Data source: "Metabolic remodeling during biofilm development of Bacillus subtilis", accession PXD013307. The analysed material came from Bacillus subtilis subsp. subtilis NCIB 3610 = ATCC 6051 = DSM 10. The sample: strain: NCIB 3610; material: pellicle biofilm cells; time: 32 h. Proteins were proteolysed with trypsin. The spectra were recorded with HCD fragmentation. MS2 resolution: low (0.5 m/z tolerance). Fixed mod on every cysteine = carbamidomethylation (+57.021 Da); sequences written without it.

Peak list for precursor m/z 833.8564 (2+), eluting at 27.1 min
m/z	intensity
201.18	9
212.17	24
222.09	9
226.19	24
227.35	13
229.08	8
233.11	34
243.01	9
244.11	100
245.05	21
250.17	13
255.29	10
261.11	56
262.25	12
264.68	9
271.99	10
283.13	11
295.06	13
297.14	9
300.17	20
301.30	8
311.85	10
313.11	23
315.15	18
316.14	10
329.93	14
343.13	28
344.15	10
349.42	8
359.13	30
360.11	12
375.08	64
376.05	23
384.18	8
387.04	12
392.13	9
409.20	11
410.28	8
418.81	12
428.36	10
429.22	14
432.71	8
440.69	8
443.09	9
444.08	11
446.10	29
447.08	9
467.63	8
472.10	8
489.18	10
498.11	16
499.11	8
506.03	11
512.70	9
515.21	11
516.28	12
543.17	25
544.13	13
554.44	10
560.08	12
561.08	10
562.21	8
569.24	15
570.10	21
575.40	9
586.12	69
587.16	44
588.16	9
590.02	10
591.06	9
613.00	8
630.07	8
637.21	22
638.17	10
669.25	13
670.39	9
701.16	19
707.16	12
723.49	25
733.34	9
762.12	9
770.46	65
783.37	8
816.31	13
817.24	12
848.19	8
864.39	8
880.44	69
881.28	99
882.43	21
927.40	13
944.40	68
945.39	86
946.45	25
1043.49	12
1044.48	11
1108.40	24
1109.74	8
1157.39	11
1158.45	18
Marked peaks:
- 244.11: y2
- 489.18: y4
- 586.12: y5
- 733.34: y6
- 944.40: y8
- 261.11: b2
- 446.10: b4
- 560.08: b5
- 467.63: b8(2+)
- 472.10: y4-17
- 569.24: y5-17
- 927.40: y8-17
- 243.01: b2-18
- 543.17: b5-17
- 233.11: a2
- 375.08: b3 or y3
- 447.08: b4 iso1
Putative peptide: MENANYPNM[Oxidation]PNMPK 0.99
Modifications: oxidation on M9
Chemical formula: C69H107N19O23S3
Calculated monoisotopic mass: 1665.6949 Da
Precursor mass error: +2.0 ppm
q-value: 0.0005
Source protein: SpoIVD-associated factor A (safA, O32062)
Residues: 164-177
Protein's organism: Bacillus subtilis
Peptide ends: one end was not made by the enzyme
Stretches of unproven order: M1-E2, N3-A4, P7-N8, N11-M12, P13-K14